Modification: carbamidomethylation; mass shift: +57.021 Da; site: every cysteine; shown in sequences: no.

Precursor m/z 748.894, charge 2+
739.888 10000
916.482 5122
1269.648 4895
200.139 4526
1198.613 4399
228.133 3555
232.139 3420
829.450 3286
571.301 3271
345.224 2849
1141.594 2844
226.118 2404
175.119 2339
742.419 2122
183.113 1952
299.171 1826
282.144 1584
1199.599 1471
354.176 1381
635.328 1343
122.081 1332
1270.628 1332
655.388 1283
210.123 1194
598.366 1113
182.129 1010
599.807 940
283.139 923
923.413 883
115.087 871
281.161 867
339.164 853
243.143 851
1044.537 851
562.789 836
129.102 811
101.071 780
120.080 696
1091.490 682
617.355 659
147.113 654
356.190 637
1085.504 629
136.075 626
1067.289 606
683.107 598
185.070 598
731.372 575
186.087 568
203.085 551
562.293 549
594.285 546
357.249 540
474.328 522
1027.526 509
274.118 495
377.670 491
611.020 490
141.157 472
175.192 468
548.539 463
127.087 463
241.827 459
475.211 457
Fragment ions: {"y1 +R": 175.12, "y2 +G": 232.14, "y3 +I": 345.22, "y6 +PGV": 598.37, "y7 +G": 655.39, "y8 +S": 742.42, "y9 +S": 829.45, "y10 +S": 916.48, "y11 +Q": 1044.54, "y12 +P": 1141.59, "y12++": 571.30, "y13 +G": 1198.61, "y13++": 599.81, "y14 +A": 1269.65, "y14++": 635.33, "b2 +QV": 228.13, "b3 +A": 299.17, "b4 +G": 356.19, "y12-H2O++": 562.29, "y12-NH3++": 562.79, "b2-H2O": 210.12, "b3-H2O": 281.16, "b3-NH3": 282.14, "b4-NH3": 339.16, "a1": 101.07, "a2": 200.14, "p-H2O++": 739.89, "PQ internal": 226.12, "GPQ internal": 283.14, "AGPQ internal": 354.18}
ID: QVAGPQSSSGPGVIGR
P(correct): 99%
Modified residues: none
Chemical formula: C62H105N21O22
Calculated mass: 1495.7743 Da
Bond coverage: 12 of 15
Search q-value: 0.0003

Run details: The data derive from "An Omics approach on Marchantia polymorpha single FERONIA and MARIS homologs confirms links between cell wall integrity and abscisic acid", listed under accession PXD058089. Sample from Marchantia polymorpha. Experimental condition: run type: fraction series; material: thallus with rhizoids; pooled conditions: Tak-1, Tak-2, Mpfer-1, Mpmri-1; extract: strong cation exchange fractionation; fraction: SCX fraction 5. Protease for the digest: trypsin. Acquisition: HCD on Q Exactive Plus.